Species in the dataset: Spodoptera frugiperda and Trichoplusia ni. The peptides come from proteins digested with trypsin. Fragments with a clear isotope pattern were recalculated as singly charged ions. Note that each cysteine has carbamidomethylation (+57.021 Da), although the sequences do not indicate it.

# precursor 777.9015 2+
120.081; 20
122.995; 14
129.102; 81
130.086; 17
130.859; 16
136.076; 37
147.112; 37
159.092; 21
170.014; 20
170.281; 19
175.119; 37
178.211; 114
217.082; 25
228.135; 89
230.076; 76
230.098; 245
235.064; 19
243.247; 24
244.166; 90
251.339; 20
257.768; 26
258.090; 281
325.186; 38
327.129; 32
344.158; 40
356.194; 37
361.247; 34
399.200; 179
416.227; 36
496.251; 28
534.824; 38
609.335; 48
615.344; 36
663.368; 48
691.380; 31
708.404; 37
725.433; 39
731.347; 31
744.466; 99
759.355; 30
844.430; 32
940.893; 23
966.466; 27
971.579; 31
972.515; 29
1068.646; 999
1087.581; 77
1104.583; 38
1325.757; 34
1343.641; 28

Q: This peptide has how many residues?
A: 14 residues.

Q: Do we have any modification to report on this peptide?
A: No modifications to list.

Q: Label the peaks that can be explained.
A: 1068.646 is y(10); 258.090 is internal PC; 230.098 is internal PC-CO; 399.200 is internal NLGN; 744.466 is y(7); 228.135 is internal NL; 129.102 is y(1)-H2O; 230.076 is b(2); 609.335 is internal PNLGNI; 663.368 is y(12)++; 534.824 is y(10)++; 325.186 is internal PNL; 147.112 is y(1); 361.247 is y(3); 327.129 is b(3); 971.579 is y(9); 496.251 is internal PNLGN; 130.086 is y(1)-NH3

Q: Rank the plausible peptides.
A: {"DNPCPNLGNIVTIK": "very strong, 99%"}

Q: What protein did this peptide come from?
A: SFRICE_003842 (SFRICE_003842, A0A2H1W7X9, Spodoptera frugiperda), residues 510 to 523 (other genes whose proteins hold it: 2).